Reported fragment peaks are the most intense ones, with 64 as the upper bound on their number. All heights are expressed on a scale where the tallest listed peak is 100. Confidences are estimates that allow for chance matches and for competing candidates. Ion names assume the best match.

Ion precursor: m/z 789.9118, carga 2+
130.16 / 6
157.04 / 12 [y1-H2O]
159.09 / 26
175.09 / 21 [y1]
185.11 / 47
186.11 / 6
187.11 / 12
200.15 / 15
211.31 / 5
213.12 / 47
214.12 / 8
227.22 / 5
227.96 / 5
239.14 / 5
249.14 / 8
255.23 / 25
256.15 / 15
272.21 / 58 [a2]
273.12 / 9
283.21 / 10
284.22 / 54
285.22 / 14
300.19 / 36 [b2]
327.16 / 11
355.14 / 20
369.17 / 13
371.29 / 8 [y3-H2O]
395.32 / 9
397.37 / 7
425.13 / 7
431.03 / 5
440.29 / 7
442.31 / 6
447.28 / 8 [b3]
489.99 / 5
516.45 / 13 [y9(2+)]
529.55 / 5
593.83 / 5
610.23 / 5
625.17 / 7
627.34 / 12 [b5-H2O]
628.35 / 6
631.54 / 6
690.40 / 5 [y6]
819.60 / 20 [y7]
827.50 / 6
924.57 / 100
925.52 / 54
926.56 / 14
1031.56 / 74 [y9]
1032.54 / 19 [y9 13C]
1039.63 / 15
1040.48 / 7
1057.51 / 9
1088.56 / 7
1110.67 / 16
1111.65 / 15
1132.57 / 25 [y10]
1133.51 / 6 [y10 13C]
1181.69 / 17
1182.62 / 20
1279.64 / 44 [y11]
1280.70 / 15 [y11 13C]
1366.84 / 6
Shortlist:
1) WLFTPDESLTITR - 99%
PTMs: none; Molecular formula: C73H111N17O22; Theoretical neutral mass: 1577.8090 Da; Mass error: +0.1 ppm; Share of listed intensity explained: 34%; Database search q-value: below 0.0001; From protein: Transcriptional regulatory protein (MSMEG_4242, A0R031); Protein's organism: Mycolicibacterium smegmatis; Precursor neutral mass: 1577.809 Da

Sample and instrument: Source species: Mycolicibacterium smegmatis. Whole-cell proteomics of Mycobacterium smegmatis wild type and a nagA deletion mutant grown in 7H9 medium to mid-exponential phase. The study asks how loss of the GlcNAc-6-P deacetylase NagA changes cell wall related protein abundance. Experimental condition: material: whole cells; medium: Middlebrook 7H9; time: mid-exponential phase (OD600 0.8); genotype: nagA deletion mutant. The sample was digested using trypsin. The experiment used Orbitrap Fusion as its mass spectrometer. Fragments were measured at unit resolution, so match them within 0.5 m/z.